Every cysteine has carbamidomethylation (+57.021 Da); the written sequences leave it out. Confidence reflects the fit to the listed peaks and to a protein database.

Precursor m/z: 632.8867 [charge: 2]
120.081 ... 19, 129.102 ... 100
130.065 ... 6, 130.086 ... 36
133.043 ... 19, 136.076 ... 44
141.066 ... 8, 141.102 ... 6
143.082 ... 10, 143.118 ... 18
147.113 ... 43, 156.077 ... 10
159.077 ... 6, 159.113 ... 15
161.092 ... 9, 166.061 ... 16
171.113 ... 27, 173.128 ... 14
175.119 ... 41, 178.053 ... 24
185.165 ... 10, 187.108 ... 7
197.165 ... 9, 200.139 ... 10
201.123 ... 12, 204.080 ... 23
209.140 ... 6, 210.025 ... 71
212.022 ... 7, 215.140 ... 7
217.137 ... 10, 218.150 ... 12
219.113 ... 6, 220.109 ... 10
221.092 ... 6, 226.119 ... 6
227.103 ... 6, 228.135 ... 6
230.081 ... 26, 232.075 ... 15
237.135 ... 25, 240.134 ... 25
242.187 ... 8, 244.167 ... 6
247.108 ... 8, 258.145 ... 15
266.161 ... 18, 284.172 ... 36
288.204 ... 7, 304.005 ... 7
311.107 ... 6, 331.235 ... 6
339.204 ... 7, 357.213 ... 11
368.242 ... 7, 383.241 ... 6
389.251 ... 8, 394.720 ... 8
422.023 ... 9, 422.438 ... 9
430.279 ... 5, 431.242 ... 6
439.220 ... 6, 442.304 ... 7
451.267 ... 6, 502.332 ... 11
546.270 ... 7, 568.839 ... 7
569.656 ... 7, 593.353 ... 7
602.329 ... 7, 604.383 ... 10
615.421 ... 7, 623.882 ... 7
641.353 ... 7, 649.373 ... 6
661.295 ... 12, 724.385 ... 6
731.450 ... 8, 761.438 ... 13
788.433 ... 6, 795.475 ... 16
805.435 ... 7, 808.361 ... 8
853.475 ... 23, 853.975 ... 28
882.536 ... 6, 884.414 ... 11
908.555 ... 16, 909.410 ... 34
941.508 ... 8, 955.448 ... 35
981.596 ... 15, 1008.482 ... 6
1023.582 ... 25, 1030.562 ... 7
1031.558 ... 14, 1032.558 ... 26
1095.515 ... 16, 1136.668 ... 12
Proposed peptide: KLDIGLELVHK (very high, 99%)
PTMs: none
Theoretical neutral mass: 1263.7551 Da
Mass error: +3.0 ppm
Share of listed intensity explained: 26%
Bonds covered: 7 of 10
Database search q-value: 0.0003
Protein's organism: Homo sapiens
Order not fixed by the main ion series: G5-L8
Fragment assignments:
y1-H2O+ 129.10
y1-NH3+ 130.09
y1+ 147.11
b2+ 242.19
y2-H2O+ 266.16
y2+ 284.17
b3-H2O+ 339.20
b3+ 357.21
y3+ 383.24
y10++ 568.84
prec-H2O++ 623.88
y7+ 795.48
b8+ 882.54
y8+ 908.56
b9+ 981.60
y9+ 1023.58
y10+ 1136.67

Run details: Source organism: Homo sapiens. Recorded for this sample: material: oocyte (single cell); time: germinal vesicle stage; treatment: none (immature). For digestion, trypsin was used. Mass spectrometer: Q Exactive HF. Fragmentation method: HCD.